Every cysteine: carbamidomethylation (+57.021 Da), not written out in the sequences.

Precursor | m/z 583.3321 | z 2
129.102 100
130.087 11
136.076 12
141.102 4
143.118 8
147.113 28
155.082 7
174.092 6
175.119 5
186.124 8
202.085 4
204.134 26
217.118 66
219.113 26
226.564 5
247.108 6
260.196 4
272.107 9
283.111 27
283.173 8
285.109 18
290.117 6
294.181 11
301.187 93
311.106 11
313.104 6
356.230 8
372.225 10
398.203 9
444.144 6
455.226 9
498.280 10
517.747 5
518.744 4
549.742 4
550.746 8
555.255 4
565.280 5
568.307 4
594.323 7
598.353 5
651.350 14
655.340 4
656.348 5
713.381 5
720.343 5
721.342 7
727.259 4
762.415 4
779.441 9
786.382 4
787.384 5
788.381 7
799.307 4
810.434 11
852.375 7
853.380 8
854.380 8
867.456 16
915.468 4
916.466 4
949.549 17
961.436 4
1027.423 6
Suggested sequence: GIKGAKETAYK (prob. 0.65); GLKGPDGKPVPT (prob. 0.10)
More than one peptide fits the precursor and some of the fragments.
Observed mass: 1164.650 Da
Fragment assignments (best match):
* 129.102 = y1-H2O
* 130.087 = y1-NH3
* 136.076 = imm(Y)
* 143.118 = a2
* 147.113 = y1
* 356.230 = b4
* 498.280 = y9++
* 810.434 = y7
* 867.456 = y8

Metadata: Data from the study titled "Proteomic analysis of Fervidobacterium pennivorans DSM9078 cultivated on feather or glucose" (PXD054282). Sampled organism(s): Fervidobacterium pennivorans DSM 9078. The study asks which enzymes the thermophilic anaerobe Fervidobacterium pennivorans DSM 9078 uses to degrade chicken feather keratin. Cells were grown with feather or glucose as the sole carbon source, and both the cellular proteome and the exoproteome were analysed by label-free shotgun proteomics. Conditions of this sample: strain: DSM 9078; genome: CP003260. Protease used: trypsin. Spectrometer: Orbitrap Exploris 480.